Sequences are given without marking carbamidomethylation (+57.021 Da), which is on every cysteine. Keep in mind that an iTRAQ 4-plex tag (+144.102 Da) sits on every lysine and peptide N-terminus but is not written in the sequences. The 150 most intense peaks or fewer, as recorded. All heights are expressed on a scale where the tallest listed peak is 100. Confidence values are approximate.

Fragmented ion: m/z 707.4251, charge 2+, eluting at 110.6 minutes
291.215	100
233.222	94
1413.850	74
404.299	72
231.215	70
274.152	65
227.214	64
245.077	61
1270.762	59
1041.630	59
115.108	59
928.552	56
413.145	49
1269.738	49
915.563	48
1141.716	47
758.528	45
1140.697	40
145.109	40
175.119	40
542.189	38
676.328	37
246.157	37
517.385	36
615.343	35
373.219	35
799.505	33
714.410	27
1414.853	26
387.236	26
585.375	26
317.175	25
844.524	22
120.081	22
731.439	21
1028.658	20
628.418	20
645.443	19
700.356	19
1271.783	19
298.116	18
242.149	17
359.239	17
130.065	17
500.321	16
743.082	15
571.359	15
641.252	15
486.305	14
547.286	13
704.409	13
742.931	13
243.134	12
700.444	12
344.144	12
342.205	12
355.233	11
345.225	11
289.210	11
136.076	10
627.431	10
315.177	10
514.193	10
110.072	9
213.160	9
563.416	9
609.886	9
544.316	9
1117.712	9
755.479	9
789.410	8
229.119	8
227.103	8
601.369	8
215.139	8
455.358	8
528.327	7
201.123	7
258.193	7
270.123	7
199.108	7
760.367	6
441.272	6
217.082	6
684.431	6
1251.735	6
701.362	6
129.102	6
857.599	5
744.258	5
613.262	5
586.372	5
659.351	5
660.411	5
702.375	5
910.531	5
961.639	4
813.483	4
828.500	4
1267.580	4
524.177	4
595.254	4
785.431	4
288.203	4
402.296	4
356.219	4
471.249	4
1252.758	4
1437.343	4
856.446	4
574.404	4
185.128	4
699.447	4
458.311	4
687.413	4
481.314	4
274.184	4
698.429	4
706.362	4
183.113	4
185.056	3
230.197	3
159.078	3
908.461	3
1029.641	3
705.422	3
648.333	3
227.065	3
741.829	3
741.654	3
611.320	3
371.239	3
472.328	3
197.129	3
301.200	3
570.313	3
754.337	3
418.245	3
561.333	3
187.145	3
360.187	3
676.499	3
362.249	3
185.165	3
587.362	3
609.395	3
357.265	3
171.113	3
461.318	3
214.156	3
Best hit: EVLEVVLELAR, firm
Modifications: only the fixed ones
Formula: C61[13C]3H112N15[15N]O19
Precursor mass error: -0.3 ppm
Share of listed intensity explained: 30%
Bond coverage: 9 of 10
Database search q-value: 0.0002
Residues the ladder does not order: L7-E8
Identified fragments: 175.12 = y1, 246.16 = y2, 359.24 = y3, 601.37 = y5, 700.44 = y6, 799.51 = y7, 928.55 = y8, 1041.63 = y9, 1140.70 = y10, 274.15 = b1, 373.22 = b2, 486.31 = b3, 615.34 = b4, 714.41 = b5, 813.48 = b6, 471.25 = y4-17, 342.21 = y6-17^2, 910.53 = y8-18, 345.23 = a2, 458.31 = a3, 698.43 = parent-18^2, 1413.85 = parent, 356.22 = internal-LEL, 441.27 = internal-VLEV, 145.11 = tag ion, 115.11 = tag reporter, 1414.85 = parent+i
Probable co-eluting peptide: ELIAIAVAITTR, charge 2, m/z 707.94; its peaks: 387.24 = b2, 500.32 = b3, 561.33 = y5, 571.36 = b4, 731.44 = y7, 755.48 = b6, 844.52 = y8, 915.56 = y9

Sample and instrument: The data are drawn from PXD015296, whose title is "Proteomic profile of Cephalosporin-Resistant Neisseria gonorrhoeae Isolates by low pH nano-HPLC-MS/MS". This one is from Neisseria gonorrhoeae. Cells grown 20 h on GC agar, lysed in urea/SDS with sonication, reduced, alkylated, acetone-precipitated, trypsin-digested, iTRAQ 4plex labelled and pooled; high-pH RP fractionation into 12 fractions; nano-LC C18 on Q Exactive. Sample details: material: cells; medium: GC agar; time: 20 h growth; extract: whole-cell lysate, tryptic peptides; itraq channels: reference strain ATCC 49226 (114) and three cephalosporin-resistant clinical isolates (115, 116, 117). Digestion protease: trypsin. Instrument of acquisition: Q Exactive.